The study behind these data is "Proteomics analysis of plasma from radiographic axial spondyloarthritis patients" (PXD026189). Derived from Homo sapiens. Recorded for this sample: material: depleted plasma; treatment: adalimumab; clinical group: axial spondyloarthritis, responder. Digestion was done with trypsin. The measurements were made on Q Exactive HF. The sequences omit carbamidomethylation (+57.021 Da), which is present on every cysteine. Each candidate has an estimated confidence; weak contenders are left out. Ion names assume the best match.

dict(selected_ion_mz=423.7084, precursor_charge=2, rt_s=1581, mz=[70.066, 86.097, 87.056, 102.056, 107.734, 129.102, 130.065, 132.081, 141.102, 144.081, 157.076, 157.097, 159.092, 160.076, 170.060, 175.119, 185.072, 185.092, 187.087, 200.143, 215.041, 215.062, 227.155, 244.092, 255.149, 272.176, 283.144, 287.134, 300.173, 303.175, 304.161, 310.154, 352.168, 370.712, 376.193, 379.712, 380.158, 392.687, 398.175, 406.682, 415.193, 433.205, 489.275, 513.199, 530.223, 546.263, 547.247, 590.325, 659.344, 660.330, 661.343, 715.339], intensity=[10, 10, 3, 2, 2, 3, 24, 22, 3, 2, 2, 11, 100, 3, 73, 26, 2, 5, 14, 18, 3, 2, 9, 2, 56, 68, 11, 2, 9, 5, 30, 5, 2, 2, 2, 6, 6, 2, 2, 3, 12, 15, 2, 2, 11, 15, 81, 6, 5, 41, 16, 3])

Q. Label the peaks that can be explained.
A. 175.119 -> y1; 304.161 -> y2; 547.247 -> y5; 660.330 -> y6; 300.173 -> b2; 287.134 -> y2-NH3; 530.223 -> y5-NH3; 272.176 -> a2; 415.193 -> p-NH3(2+); 244.092 -> ADG internal; 86.097 -> immonium L/I; 159.092 -> immonium W

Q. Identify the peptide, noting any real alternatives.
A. WIADGQ[+0.9840]R (high)

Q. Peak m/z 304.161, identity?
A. The peak at m/z 304.161 comes from y2, that is, the last 2 residues (QR), charge 1+.

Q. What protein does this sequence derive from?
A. tRNA (guanine(10)-N(2))-methyltransferase TRMT11 (TRMT11, Q7Z4G4), residues 174 to 180.

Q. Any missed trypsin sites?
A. Missed cleavages: none.